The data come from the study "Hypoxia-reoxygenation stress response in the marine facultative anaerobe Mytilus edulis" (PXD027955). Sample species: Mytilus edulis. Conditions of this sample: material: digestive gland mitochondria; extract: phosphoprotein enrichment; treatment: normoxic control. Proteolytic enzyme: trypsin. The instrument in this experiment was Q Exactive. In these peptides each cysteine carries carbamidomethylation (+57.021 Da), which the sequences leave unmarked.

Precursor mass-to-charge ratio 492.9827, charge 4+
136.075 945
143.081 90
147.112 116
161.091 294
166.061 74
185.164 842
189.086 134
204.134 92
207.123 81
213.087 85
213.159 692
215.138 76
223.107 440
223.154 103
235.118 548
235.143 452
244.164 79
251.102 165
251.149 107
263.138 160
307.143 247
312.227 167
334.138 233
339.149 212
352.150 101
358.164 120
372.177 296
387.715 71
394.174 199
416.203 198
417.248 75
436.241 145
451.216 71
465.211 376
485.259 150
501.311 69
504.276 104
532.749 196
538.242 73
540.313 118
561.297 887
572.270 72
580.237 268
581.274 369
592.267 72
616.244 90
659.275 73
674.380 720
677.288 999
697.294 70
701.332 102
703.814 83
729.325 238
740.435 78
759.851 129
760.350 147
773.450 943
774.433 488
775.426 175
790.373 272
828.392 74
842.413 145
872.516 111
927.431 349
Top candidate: TSYVIEDPHHIPDASCK
How sure: 99%
Alternative assignments: none
Chemical formula: C85H129N23O29S
Calculated mass: 1967.9047 Da
Error: -1.5 ppm
Matched intensity: 40%
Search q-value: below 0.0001
Taxon: Mytilus edulis
Neutral mass: 1967.902 Da
Labelled peaks: 136.075 [imm(Y)] | 147.112 [y1] | 161.091 [a2] | 189.086 [b2] | 307.143 [y2] | 334.138 [b3-H2O] | 339.149 [y6^2+] | 352.150 [b3] | 372.177 [int PHH] | 394.174 [y3] | 451.216 [b4] | 465.211 [y4] | 485.259 [int PHHI] | 532.749 [y9^2+] | 572.270 [y10-H2O^2+] | 580.237 [y5] | 581.274 [y10^2+] | 659.275 [y6-H2O] | 677.288 [y6] | 759.851 [y13^2+] | 760.350 [y13^2+ iso1] | 790.373 [y7] | 927.431 [y8]